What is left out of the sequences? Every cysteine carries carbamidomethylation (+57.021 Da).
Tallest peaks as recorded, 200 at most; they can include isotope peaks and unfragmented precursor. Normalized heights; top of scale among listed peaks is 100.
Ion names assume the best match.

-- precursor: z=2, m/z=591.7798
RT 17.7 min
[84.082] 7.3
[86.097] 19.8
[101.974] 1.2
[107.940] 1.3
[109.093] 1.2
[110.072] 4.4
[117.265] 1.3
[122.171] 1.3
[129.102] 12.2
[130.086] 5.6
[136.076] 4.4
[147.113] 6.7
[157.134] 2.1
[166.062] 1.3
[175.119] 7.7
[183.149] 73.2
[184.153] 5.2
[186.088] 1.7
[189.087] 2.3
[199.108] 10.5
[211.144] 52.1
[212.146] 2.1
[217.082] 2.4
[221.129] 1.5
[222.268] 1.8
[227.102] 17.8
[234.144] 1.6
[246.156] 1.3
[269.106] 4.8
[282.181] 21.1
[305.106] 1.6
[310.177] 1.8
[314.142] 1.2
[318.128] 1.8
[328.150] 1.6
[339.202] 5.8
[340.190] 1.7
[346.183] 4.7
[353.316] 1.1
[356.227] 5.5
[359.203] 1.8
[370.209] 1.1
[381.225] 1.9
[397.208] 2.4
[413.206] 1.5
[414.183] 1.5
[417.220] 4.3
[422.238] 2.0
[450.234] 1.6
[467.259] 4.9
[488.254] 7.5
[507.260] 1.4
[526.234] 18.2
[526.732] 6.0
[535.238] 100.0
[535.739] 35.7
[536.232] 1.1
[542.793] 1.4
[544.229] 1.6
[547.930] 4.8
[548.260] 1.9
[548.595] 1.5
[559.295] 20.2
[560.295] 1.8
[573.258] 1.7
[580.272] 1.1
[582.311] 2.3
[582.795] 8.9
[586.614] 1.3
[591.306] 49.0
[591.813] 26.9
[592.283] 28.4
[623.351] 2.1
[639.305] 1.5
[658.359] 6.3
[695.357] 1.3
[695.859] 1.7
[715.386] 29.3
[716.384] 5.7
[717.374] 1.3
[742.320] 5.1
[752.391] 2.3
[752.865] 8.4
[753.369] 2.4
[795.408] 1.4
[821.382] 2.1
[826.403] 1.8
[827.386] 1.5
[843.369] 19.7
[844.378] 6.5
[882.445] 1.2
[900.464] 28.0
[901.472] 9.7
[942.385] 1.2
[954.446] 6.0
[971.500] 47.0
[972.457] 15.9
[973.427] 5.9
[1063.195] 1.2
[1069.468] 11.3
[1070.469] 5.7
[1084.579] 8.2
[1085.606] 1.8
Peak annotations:
535.238	y9++
183.149	a2+
211.144	b2+
535.739	y9++ iso1
86.097	immonium L/I
843.369	y7+
526.234	y9-H2O++
227.102	internal PE
129.102	y1-H2O+
1069.468	y9+
199.108	internal PE-CO
84.082	immonium K-NH3
147.113	y1+
844.378	y7+ iso1
526.732	y9-H2O++ iso1
1070.469	y9+ iso1
130.086	y1-NH3+
184.153	a2+ iso1
742.320	y6+
136.076	immonium Y
217.082	internal TD
397.208	y3+
189.087	internal TD-CO
212.146	b2+ iso1
310.177	y2+
318.128	internal TTD
340.190	b3+
544.229	internal PETTD
328.150	internal PET
Possible identities:
1) IPETTDESYK	firm, 99%
PTMs: none | Intensity explained: 49% | Cleavages seen: 7 of 9 | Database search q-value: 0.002 | Protein: 3-hydroxyacyl-CoA dehydrogenase (PSYICH_LOCUS2114, A0A9P0CJ37) | Residues whose order the peaks leave open: T5-E7

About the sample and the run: The analysed material came from Psylliodes chrysocephalus. Cleaved with trypsin. Measured on Q Exactive (HCD).